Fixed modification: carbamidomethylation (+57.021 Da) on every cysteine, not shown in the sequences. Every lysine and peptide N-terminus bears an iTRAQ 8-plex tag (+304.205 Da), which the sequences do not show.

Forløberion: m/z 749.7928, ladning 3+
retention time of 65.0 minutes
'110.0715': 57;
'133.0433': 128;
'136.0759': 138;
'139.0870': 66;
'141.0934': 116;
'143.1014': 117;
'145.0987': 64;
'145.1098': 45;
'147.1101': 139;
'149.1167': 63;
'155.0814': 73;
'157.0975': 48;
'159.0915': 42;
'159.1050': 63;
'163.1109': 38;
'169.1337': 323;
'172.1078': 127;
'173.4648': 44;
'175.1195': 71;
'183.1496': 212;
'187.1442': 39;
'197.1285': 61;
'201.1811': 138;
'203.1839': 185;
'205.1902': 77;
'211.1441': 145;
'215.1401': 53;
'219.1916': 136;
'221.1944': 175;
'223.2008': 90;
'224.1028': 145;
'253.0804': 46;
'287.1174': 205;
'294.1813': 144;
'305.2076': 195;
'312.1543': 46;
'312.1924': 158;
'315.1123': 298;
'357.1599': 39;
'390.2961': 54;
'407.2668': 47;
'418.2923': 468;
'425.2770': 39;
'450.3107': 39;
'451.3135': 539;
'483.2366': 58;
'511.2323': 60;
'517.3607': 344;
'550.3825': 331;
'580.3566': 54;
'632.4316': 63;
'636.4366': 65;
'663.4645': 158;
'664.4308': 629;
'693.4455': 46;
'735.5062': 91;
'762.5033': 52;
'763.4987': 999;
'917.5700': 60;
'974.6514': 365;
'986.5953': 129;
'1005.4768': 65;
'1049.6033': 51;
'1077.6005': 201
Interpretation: IVFVPGCPVPLTIVK, confident
Modified residues: only the fixed ones
Precursor mass error: -5.3 ppm
Measured neutral mass: 2246.357 Da
Order not fixed by the main ion series: P5-G6, P8-V9, P10-T12
Peaks accounted for: 451.31 [y1 +K], 550.38 [y2 +V], 663.46 [y3 +I], 974.65 [y6 +PLT], 418.29 [b1 +I], 517.36 [b2 +V], 664.43 [b3 +F], 763.50 [b4 +V], 917.57 [b6 +PG], 1077.60 [b7 +C], 390.30 [a1], 636.44 [a3], 735.51 [a4], 1049.60 [a7], 155.08 [internal-PG], 169.13 [internal-VP-CO], 183.15 [internal-PL-CO], 197.13 [internal-VP], 211.14 [internal-PL], 294.18 [internal-PVP], 312.19 [internal-PLT], 315.11 [internal-PGC], 511.23 [internal-PGCPV], 133.04 [immonium C(cam)]

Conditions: This sample is of Sus scrofa domesticus origin. Experimental condition: run type: fraction series; strain: Duroc x Landrace x Large White crossbred; material: longissimus dorsi skeletal muscle; multiplexed diets: control (1.31% lysine), lysine deficiency (0.83% lysine), lysine rescue, pooled reference; fraction: 14. For digestion, trypsin was used. Instrument: Orbitrap Fusion (fragmentation by HCD).